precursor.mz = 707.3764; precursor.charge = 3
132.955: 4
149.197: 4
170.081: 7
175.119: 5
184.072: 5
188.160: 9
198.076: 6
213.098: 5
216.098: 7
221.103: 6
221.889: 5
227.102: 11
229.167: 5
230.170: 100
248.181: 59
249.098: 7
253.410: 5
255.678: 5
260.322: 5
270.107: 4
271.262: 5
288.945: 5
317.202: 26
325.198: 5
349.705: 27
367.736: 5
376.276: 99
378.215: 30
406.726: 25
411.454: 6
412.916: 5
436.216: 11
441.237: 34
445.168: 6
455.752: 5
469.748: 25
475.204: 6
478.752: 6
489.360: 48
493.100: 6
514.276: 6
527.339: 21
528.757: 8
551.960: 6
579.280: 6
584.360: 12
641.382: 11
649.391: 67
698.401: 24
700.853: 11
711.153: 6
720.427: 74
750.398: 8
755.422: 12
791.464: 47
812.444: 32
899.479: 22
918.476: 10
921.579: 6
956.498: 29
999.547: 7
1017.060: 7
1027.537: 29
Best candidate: [TMT6plex]-SPLGGGGGSGASSQAAC[Carbamidomethyl]LK[TMT6plex] (confident)
Mods: a TMT 6/10/11-plex tag on the N-terminus, carbamidomethylation on C17 and a TMT 6/10/11-plex tag on K19 | Elemental formula: C82[13C]8H152N24[15N]2O30S | Monoisotopic mass: 2119.1097 Da | Error: -1.1 ppm | Cleavages seen: 15 of 18 | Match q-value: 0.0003 | Source protein: Male-specific lethal 1 homolog (MSL1, Q68DK7) | Precursor neutral mass: 2119.107 Da | Order not shown by the fragments: P2-L3, S12-Q14
Explained peaks: 376.276 y1, 489.360 y2, 649.391 y3, 325.198 y3^2, 720.427 y4, 791.464 y5, 317.202 b1, 527.339 b3, 584.360 b4, 641.382 b5, 698.401 b6, 755.422 b7, 812.444 b8, 899.479 b9, 956.498 b10, 1027.537 b11, 999.547 a11, 216.098 int(SQ), 230.170 whole tag

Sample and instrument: Biological source: Homo sapiens. Experimental condition: material: lung tissue; clinical group: never-smoker lung adenocarcinoma without EGFR or ALK alteration; extract: tryptic peptides, high-pH reversed-phase fraction, global proteome; fraction: 5. Digestion protease: trypsin. Which instrument and fragmentation? Q Exactive and HCD.